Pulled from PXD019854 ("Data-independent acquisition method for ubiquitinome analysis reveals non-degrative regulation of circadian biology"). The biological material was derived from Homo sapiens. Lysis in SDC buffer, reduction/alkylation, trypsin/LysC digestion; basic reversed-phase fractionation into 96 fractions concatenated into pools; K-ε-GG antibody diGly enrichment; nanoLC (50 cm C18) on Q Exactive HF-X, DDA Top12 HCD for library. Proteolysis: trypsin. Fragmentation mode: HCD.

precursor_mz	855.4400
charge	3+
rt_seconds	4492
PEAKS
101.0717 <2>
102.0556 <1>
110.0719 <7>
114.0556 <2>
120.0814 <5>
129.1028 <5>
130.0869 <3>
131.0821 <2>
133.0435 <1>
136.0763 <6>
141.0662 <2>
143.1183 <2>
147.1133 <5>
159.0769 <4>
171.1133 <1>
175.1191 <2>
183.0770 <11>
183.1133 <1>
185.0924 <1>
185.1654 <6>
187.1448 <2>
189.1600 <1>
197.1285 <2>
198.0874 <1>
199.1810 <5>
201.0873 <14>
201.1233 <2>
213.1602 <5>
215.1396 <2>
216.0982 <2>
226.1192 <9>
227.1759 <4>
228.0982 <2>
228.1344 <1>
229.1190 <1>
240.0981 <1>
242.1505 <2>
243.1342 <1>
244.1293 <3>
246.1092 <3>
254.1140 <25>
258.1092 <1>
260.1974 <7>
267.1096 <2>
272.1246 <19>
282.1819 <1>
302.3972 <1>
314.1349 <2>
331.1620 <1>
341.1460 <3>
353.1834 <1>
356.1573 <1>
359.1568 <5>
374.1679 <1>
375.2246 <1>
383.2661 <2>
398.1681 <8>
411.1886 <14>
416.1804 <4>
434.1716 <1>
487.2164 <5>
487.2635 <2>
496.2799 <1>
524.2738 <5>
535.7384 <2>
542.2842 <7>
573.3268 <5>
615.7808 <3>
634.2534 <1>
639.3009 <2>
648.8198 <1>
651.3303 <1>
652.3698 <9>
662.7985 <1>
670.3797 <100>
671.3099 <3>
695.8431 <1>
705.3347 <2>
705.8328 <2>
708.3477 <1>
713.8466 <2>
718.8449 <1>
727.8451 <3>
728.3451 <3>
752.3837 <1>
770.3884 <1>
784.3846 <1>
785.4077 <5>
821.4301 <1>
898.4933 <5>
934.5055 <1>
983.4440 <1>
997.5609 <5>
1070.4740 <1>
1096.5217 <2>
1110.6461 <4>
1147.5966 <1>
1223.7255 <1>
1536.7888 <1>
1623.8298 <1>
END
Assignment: [+42.0106]-ASASGAM[+15.9949]AK[+114.0429]HEQILVLDPPTDLK
Probability: 99%
Modified residues: acetylation on the N-terminus, oxidation on M7 and a diglycine remnant of ubiquitin on K9
Chemical formula: C110H182N30O38S
Calculated mass: 2563.2952 Da
Share of listed intensity explained: 79%
Source protein: Vesicle-associated membrane protein-associated protein A (VAPA, Q9P0L0)
Protein positions: 2-24
Organism: Homo sapiens
Observed mass: 2563.298 Da
Order taken from the database: A8-Q12, P19-T20
Fragment ions:
ion	m/z
Q immonium	101.0717
E immonium	102.0556
H immonium	110.0719
b1	114.0556
y1-H2O	129.1028
y1-NH3	130.0869
internal SA-CO	131.0821
internal SA-H2O	141.0662
y1	147.1133
internal SA	159.0769
b2-H2O	183.0770
internal LV-CO	185.1654
internal ASG-H2O	198.0874
internal IL-CO	199.1810
b2	201.0873
internal LD-CO	201.1233
internal LV	213.1602
internal ASG	216.0982
internal IL	227.1759
internal SAS-H2O	228.0982
internal LD	229.1190
internal EQ-H2O	240.0981
internal QI	242.1505
a3	244.1293
internal SAS	246.1092
b3-H2O	254.1140
internal EQ	258.1092
y2	260.1974
internal HE	267.1096
b3	272.1246
internal PTD	314.1349
a4	331.1620
b4-H2O	341.1460
b4	359.1568
y3	375.2246
b5-H2O	398.1681
internal DPPT	411.1886
b5	416.1804
b6	487.2164
internal PPTDL	524.2738
y5	573.3268
b7	634.2534
y6-H2O	652.3698
y6	670.3797
b13(2+)	727.8451
b13(2+) 13C	728.3451
b14(2+)	784.3846
y7	785.4077
y8	898.4933
y9	997.5609
y10	1110.6461
y11	1223.7255